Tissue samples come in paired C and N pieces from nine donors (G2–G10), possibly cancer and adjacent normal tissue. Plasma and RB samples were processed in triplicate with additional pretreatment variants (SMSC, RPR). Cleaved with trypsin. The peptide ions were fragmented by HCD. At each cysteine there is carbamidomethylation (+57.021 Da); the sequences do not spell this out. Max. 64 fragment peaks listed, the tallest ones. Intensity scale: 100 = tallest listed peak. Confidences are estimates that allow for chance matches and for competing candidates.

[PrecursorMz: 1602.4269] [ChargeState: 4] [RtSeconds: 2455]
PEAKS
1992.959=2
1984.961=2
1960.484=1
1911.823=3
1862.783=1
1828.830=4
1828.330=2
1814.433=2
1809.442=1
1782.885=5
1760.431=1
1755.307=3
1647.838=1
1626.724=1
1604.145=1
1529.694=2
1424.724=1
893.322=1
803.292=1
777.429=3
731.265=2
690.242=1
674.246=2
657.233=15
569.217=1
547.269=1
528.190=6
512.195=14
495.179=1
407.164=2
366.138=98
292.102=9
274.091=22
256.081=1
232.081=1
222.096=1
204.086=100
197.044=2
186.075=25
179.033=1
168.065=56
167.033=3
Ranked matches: unidentified
Precursor neutral mass: 6405.678 Da